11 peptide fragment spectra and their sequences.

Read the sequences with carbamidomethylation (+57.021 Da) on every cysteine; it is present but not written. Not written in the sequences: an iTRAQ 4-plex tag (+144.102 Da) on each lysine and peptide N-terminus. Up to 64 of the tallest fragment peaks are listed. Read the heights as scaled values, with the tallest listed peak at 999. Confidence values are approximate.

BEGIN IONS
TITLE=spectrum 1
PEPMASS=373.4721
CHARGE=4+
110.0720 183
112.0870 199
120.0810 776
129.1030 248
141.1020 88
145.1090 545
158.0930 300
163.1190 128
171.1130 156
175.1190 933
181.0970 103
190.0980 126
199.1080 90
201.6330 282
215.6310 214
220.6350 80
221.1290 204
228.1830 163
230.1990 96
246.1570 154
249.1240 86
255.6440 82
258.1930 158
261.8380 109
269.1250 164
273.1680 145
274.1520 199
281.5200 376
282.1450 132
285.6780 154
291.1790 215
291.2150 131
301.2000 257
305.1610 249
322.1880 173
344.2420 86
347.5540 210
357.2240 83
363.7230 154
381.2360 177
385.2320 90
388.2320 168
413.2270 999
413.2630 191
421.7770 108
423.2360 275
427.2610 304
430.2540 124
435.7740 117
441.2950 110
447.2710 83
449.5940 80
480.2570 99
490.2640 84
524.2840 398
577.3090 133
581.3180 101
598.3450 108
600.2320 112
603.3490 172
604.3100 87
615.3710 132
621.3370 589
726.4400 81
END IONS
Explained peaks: 175.12 [y1]; 322.19 [y2]; 423.24 [y3]; 524.28 [y4]; 621.34 [y5]; 447.27 [y6++]; 274.15 [b1]; 430.25 [b2]; 215.63 [b2++]; 598.35 [b4]; 435.77 [b5++]; 158.09 [y1-NH3]; 305.16 [y2-NH3]; 604.31 [y5-NH3]; 413.23 [b2-NH3]; 255.64 [b3-NH3++]; 581.32 [b4-NH3]; 427.26 [b5-NH3++]; 246.16 [a1]; 171.11 [internal PT-CO]; 181.10 [internal PT-H2O]; 199.11 [internal PT]; 221.13 [internal TF-CO]; 249.12 [internal TF]; 344.24 [internal AK]; 441.30 [internal PAK]; 112.09 [imm(R-NH3)]; 120.08 [imm(F)]; 145.11 [tag ion]
Candidate sequences:
  ERPAKPTTFR 0.99
Modifications: only the fixed ones
Chemical formula: C61[13C]6H111N19[15N]2O17
Precursor neutral mass: 1489.859 Da
Order not fixed by the main ion series: P3-A4

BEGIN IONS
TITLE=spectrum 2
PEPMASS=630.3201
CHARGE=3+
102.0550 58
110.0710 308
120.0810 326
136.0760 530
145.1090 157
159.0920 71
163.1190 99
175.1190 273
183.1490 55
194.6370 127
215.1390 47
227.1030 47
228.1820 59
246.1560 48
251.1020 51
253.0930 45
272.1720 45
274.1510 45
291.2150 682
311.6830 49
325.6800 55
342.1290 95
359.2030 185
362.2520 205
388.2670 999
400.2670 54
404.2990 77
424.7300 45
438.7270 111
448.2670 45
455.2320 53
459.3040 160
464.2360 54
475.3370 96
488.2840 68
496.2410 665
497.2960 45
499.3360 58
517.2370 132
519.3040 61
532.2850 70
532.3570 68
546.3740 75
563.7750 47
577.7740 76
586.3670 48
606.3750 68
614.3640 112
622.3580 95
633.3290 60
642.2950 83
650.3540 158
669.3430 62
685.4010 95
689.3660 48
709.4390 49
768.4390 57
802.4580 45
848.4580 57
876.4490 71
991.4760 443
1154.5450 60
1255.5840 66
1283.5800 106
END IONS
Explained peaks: 291.22 [y1]; 388.27 [y2]; 194.64 [y2++]; 459.30 [y3]; 606.38 [y4]; 650.35 [b3]; 325.68 [b3++]; 876.45 [b5]; 438.73 [b5++]; 991.48 [b6]; 496.24 [b6++]; 1154.55 [b7]; 577.77 [b7++]; 1283.58 [b8]; 642.30 [b8++]; 359.20 [y5-H2O++]; 633.33 [b3-NH3]; 622.36 [a3]; 848.46 [a5]; 1255.58 [a8]; 227.10 [internal PE]; 342.13 [internal PED]; 102.06 [imm(E)]; 120.08 [imm(F)]; 136.08 [imm(Y)]; 159.09 [imm(W)]; 145.11 [tag ion]
Candidate sequences:
  RWYPEDYEFAPK 0.99
Modifications: only the fixed ones
Chemical formula: C85[13C]6H125N19[15N]2O23
Precursor neutral mass: 1887.938 Da
Order not fixed by the main ion series: R1-Y3, P4-E5

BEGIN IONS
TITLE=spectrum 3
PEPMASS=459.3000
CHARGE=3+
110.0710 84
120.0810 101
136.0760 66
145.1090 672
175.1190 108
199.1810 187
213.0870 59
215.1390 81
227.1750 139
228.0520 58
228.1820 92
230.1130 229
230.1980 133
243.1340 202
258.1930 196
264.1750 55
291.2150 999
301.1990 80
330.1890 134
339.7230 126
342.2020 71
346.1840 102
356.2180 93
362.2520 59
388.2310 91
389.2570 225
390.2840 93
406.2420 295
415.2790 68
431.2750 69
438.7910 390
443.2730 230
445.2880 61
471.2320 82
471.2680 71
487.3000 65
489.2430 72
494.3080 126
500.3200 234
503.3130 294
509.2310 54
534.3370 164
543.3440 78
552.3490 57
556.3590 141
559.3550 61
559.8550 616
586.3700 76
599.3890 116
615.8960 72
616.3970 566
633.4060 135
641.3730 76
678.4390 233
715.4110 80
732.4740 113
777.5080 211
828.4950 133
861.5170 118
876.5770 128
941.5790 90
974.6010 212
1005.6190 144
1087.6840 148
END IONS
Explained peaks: 291.22 [y1]; 406.24 [y2]; 678.44 [y3]; 339.72 [y3++]; 777.51 [y4]; 389.26 [y4++]; 876.58 [y5]; 438.79 [y5++]; 1005.62 [y6]; 503.31 [y6++]; 559.86 [y7++]; 258.19 [b1]; 500.32 [b3]; 599.39 [b4]; 543.34 [b7++]; 388.23 [y2-H2O]; 494.31 [y6-H2O++]; 534.34 [b7-H2O++]; 230.20 [a1]; 215.14 [internal LE-CO]; 243.13 [internal LE]; 342.20 [internal LEV]; 487.30 [internal VKD]; 586.37 [internal VVKD]; 145.11 [tag ion]
Candidate sequences:
  ILEVVKDK 0.99
Modifications: only the fixed ones
Chemical formula: C55[13C]9H114N13[15N]3O16
Precursor neutral mass: 1374.878 Da
Order not fixed by the main ion series: none

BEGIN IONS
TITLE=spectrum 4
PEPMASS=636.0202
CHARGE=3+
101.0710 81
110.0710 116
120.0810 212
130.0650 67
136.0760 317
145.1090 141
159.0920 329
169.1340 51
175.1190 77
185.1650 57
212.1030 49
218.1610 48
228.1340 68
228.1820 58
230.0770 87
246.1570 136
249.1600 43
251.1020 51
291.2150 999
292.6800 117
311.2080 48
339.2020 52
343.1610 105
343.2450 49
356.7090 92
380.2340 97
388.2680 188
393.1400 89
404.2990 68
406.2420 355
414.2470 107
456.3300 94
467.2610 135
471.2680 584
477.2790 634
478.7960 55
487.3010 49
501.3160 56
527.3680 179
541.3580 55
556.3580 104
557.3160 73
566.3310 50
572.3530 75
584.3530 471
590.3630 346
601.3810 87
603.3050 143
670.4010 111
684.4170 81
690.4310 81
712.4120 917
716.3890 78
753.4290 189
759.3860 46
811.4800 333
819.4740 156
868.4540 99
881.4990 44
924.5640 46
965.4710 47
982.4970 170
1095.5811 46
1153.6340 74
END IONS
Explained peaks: 291.22 [y1]; 406.24 [y2]; 477.28 [y3]; 590.36 [y4]; 753.43 [y5]; 868.45 [y6]; 982.50 [y7]; 1095.58 [y8]; 246.16 [b1]; 414.25 [b3]; 471.27 [b4]; 584.35 [b5]; 712.41 [b6]; 811.48 [b7]; 924.56 [b8]; 1153.63 [b10]; 572.35 [y4-H2O]; 965.47 [y7-NH3]; 218.16 [a1]; 556.36 [a5]; 684.42 [a6]; 228.13 [internal QV]; 230.08 [internal ND]; 339.20 [internal PAGL]; 343.16 [internal LND]; 393.14 [internal NDY]; 467.26 [internal PAGLQ]; 566.33 [internal PAGLQV]; 101.07 [imm(Q)]; 136.08 [imm(Y)]; 145.11 [tag ion]
Candidate sequences:
  TPAGLQVLNDYLADK 0.99
Modifications: only the fixed ones
Chemical formula: C80[13C]6H140N20[15N]2O26
Precursor neutral mass: 1905.039 Da
Order not fixed by the main ion series: P2-A3

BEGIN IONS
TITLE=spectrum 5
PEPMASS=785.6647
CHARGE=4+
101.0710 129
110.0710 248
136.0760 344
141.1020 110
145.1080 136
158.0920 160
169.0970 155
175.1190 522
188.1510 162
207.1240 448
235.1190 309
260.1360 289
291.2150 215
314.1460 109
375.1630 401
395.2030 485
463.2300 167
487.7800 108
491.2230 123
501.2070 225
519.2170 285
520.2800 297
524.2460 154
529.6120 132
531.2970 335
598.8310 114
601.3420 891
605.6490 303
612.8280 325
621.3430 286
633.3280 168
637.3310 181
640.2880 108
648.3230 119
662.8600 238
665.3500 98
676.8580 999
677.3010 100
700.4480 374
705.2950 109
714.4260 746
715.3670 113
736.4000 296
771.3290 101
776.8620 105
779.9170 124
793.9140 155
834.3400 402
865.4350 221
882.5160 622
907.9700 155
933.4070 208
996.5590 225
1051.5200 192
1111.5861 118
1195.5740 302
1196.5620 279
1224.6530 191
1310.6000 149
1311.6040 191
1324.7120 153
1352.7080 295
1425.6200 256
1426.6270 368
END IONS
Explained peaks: 175.12 [y1]; 601.34 [y5]; 714.43 [y6]; 882.52 [y8]; 996.56 [y9]; 1111.59 [y10]; 665.35 [b4]; 487.78 [b7++]; 531.30 [b8++]; 1224.65 [b9]; 612.83 [b9++]; 1352.71 [b10]; 676.86 [b10++]; 793.91 [b12++]; 529.61 [b12+++]; 907.97 [b14++]; 605.65 [b14+++]; 715.37 [b17+++]; 158.09 [y1-NH3]; 648.32 [b4-NH3]; 1324.71 [a10]; 141.10 [internal PA-CO]; 169.10 [internal PA]; 207.12 [internal PH-CO]; 235.12 [internal PH]; 314.15 [internal GQQ]; 463.23 [internal PHLD]; 101.07 [imm(Q)]; 110.07 [imm(H)]; 136.08 [imm(Y)]; 145.11 [tag ion]
Candidate sequences:
  SNYRPLVSYQPHLDTLDNPAIGQQIR 0.98
Modifications: only the fixed ones
Chemical formula: C136[13C]3H219N40[15N]O42
Precursor neutral mass: 3138.630 Da
Order not fixed by the main ion series: S1-R4, P5-V7, P11-H12, L13-D14, T15-L16, P19-A20, G22-I25

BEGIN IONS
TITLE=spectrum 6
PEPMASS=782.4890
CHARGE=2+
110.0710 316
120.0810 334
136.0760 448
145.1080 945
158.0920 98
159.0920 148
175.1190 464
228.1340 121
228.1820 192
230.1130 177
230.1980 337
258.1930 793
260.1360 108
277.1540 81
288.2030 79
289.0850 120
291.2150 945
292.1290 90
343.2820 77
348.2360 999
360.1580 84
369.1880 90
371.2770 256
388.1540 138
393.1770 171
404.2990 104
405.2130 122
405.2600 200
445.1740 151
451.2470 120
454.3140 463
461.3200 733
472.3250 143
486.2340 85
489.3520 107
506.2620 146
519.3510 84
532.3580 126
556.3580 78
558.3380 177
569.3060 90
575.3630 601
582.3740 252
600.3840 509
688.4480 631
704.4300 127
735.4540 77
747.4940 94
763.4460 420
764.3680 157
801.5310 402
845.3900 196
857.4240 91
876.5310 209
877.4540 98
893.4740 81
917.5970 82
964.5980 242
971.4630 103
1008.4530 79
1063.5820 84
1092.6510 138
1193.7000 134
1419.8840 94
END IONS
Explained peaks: 291.22 [y1]; 348.24 [y2]; 461.32 [y3]; 575.36 [y4]; 688.45 [y5]; 801.53 [y6]; 964.60 [y7]; 1092.65 [y8]; 1193.70 [y9]; 258.19 [b1]; 371.28 [b2]; 472.33 [b3]; 600.38 [b4]; 763.45 [b5]; 876.53 [b6]; 558.34 [y4-NH3]; 454.31 [b3-H2O]; 582.37 [b4-H2O]; 230.20 [a1]; 343.28 [a2]; 735.45 [a5]; 228.13 [internal LN]; 230.11 [internal TQ]; 277.15 [internal YI]; 292.13 [internal QY]; 393.18 [internal TQY]; 405.21 [internal QYI]; 506.26 [internal LTQY]; 136.08 [imm(Y)]; 145.11 [tag ion]
Candidate sequences:
  LLTQYILNLGK 0.99
Modifications: only the fixed ones
Chemical formula: C68[13C]6H126N16[15N]2O18
Precursor neutral mass: 1562.963 Da
Order not fixed by the main ion series: none

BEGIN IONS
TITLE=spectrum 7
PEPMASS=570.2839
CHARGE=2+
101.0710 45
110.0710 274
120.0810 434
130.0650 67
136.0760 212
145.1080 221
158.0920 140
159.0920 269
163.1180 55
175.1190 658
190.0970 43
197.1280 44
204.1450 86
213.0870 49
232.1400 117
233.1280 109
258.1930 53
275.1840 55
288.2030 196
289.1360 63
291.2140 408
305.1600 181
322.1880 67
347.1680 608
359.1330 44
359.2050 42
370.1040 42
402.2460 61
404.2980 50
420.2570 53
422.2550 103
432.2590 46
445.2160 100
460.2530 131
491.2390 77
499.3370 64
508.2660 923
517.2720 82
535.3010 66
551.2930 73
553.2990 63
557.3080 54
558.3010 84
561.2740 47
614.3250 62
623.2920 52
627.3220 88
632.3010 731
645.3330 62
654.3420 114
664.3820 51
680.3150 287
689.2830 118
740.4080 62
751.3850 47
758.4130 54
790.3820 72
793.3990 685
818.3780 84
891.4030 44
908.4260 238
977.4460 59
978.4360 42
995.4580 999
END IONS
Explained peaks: 175.12 [y1]; 322.19 [y2]; 508.27 [y3]; 623.29 [y4]; 680.32 [y5]; 793.40 [y6]; 908.43 [y7]; 232.14 [b1]; 347.17 [b2]; 460.25 [b3]; 517.27 [b4]; 632.30 [b5]; 818.38 [b6]; 158.09 [y1-NH3]; 305.16 [y2-NH3]; 491.24 [y3-NH3]; 891.40 [y7-NH3]; 204.15 [a1]; 432.26 [a3]; 790.38 [a6]; 561.27 [precursor-H2O++]; 359.13 [internal GDW]; 120.08 [imm(F)]; 159.09 [imm(W)]; 145.11 [tag ion]
Candidate sequences:
  SDIGDWFR 0.99
Modifications: only the fixed ones
Chemical formula: C49[13C]3H74N13[15N]O15
Precursor neutral mass: 1138.553 Da
Order not fixed by the main ion series: none

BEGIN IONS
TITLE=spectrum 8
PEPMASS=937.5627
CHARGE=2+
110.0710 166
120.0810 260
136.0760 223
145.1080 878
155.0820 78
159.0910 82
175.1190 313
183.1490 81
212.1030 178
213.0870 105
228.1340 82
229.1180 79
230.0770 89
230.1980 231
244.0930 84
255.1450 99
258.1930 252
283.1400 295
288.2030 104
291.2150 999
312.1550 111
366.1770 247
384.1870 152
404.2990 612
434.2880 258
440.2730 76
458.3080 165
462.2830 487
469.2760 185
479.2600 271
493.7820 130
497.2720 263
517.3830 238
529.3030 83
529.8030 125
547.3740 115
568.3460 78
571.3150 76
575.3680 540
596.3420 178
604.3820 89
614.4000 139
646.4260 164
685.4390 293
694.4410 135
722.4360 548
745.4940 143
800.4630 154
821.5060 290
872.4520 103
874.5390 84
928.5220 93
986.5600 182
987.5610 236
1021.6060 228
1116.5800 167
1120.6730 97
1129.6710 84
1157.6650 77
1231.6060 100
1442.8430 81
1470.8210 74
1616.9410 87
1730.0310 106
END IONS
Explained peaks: 291.22 [y1]; 404.30 [y2]; 517.38 [y3]; 646.43 [y4]; 745.49 [y5]; 874.54 [y6]; 1021.61 [y7]; 1120.67 [y8]; 1616.94 [y14]; 258.19 [b1]; 1470.82 [b13]; 800.46 [y14-NH3++]; 230.20 [a1]; 1442.84 [a13]; 212.10 [internal PGG]; 283.14 [internal PGGA]; 384.19 [internal PGGAT]; 497.27 [internal PGGATL]; 120.08 [imm(F)]; 145.11 [tag ion]
Candidate sequences:
  IPGGATLVFEVELLK 0.99
Modifications: only the fixed ones
Chemical formula: C83[13C]6H148N18[15N]2O23
Precursor neutral mass: 1873.111 Da
Order not fixed by the main ion series: P2-L7

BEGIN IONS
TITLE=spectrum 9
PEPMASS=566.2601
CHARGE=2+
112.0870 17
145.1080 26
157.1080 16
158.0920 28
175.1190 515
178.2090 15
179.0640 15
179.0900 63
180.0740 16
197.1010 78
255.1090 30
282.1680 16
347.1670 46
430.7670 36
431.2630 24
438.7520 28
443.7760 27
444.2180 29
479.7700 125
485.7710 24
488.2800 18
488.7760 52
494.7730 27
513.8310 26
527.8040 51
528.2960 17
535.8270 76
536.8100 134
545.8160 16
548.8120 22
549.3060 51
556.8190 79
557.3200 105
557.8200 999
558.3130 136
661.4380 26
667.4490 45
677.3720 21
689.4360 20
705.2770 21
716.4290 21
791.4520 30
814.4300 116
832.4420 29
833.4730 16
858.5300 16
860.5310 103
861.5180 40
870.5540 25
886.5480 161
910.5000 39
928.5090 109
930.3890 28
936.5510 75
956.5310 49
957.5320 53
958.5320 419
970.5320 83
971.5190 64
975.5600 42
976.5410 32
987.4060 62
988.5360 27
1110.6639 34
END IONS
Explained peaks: 175.12 [y1]; 347.17 [y3]; 705.28 [y7]; 930.39 [y9]; 157.11 [y1-H2O]; 158.09 [y1-NH3]; 112.09 [imm(R-NH3)]; 145.11 [tag ion]
Candidate sequences:
  GPQGGEDGDR 0.90
Modifications: only the fixed ones
Chemical formula: C41[13C]3H70N15[15N]O19
Precursor neutral mass: 1130.506 Da
Order not fixed by the main ion series: P2-Q3, G4-D7, G8-D9

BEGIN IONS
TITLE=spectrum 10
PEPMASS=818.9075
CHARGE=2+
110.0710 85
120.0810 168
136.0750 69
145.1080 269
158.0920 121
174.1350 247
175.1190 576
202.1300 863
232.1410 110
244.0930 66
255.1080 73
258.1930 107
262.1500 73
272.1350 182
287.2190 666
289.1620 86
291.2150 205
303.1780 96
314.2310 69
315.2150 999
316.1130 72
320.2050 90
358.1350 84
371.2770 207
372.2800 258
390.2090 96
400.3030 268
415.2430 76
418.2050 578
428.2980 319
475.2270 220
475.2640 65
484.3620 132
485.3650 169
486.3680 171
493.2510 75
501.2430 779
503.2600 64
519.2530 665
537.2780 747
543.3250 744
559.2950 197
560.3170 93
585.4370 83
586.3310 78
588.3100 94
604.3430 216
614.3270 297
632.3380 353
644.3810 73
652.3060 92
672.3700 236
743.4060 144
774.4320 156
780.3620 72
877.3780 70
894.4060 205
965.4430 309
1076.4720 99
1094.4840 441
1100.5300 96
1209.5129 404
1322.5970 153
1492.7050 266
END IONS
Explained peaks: 175.12 [y1]; 289.16 [y2]; 390.21 [y3]; 537.28 [y4]; 652.31 [y5]; 780.36 [y6]; 894.41 [y7]; 965.44 [y8]; 1094.48 [y9]; 1209.51 [y10]; 1322.60 [y11]; 202.13 [b1]; 315.22 [b2]; 428.30 [b3]; 543.33 [b4]; 672.37 [b5]; 743.41 [b6]; 1100.53 [b9]; 158.09 [y1-NH3]; 272.14 [y2-NH3]; 877.38 [y7-NH3]; 1076.47 [y9-H2O]; 174.14 [a1]; 287.22 [a2]; 400.30 [a3]; 244.09 [internal QD]; 316.11 [internal DEA]; 358.14 [internal NQD]; 120.08 [imm(F)]; 145.11 [tag ion]
Candidate sequences:
  GLIDEANQDFTNR 0.99
Modifications: only the fixed ones
Chemical formula: C66[13C]3H109N20[15N]O25
Precursor neutral mass: 1635.800 Da
Order not fixed by the main ion series: none

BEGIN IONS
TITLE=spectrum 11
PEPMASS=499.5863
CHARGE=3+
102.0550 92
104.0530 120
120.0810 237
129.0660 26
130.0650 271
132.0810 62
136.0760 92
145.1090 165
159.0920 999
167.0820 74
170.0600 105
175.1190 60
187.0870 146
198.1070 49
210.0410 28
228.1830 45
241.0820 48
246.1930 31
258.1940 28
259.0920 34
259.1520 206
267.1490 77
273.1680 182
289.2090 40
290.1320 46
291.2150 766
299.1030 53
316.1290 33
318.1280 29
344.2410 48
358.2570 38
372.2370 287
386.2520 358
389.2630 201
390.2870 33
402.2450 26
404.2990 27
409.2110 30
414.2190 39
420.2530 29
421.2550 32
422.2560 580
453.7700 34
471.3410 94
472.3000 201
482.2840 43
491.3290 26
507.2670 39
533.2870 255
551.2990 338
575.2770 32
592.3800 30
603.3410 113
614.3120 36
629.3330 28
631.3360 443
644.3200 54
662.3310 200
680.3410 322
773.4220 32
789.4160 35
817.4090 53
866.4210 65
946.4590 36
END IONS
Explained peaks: 291.22 [y1]; 422.26 [y2]; 551.30 [y3]; 680.34 [y4]; 866.42 [y5]; 259.15 [b1]; 372.24 [b2]; 631.34 [b4]; 817.41 [b5]; 946.46 [b6]; 533.29 [y3-H2O]; 267.15 [y3-H2O++]; 662.33 [y4-H2O]; 482.28 [b3-H2O]; 614.31 [b4-NH3]; 344.24 [a2]; 472.30 [a3]; 603.34 [a4]; 789.42 [a5]; 241.08 [internal EE-H2O]; 259.09 [internal EE]; 290.13 [internal MW-CO]; 316.13 [internal WE]; 318.13 [internal MW]; 102.06 [imm(E)]; 104.05 [imm(M)]; 159.09 [imm(W)]; 145.11 [tag ion]
Candidate sequences:
  NLQMWEEMK 0.99
Modifications: only the fixed ones
Chemical formula: C60[13C]6H105N15[15N]2O18S2
Precursor neutral mass: 1495.737 Da
Order not fixed by the main ion series: Q3-M4

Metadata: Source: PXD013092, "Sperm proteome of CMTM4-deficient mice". The sample was prepared from Mus musculus. Cmtm4 knockout mice made by CRISPR-Cas9 show male infertility. Sperm proteins from pooled knockout and wild-type mice were compared by iTRAQ-labelled quantitative proteomics. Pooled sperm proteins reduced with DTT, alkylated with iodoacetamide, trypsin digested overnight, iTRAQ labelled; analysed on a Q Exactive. Sample details: material: sperm; itraq mix: Cmtm4 knockout and wild type. Digestion protease: trypsin. The instrument used was Q Exactive.